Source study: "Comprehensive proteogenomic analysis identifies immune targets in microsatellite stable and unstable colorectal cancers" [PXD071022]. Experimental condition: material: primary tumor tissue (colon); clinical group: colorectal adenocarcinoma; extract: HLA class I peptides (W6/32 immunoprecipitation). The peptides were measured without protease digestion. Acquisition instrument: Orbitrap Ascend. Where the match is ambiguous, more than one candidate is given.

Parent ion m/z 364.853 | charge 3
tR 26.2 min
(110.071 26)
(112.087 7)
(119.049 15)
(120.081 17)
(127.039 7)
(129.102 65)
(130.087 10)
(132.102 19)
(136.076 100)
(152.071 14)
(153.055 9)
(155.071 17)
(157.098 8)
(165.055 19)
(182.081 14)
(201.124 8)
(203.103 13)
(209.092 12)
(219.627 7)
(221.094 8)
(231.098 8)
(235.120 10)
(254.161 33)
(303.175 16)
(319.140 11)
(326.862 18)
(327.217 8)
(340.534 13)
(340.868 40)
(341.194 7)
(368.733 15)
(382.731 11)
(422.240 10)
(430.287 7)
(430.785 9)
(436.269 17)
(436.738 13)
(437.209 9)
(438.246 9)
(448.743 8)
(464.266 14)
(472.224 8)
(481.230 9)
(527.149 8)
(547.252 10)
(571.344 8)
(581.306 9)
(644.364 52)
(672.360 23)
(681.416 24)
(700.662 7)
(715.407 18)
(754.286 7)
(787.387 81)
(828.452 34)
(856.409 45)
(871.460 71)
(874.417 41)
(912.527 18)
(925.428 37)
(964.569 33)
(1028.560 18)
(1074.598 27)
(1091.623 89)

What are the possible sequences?
SPRPPHDSSL (0.99)

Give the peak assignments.
787.387 is b7, 644.364 is a6, 856.409 is b8-H2O, 874.417 is b8, 110.071 is imm H, 672.360 is b6, 132.102 is y1, 438.246 is b4, 481.230 is b9++, 472.224 is b9-H2O++, 157.098 is a2, 201.124 is y2-H2O, 341.194 is b3, 219.627 is b4++, 112.087 is imm R-NH3

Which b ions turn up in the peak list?
b3, b4, b6, b7, b8 and b9.

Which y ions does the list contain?
y1.

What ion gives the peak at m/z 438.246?
For m/z 438.246, the assignment is b4: the first 4 residues (SPRP), charge 1+.

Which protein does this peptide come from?
Rotatin (RTTN, Q86VV8), residues 1589 to 1598.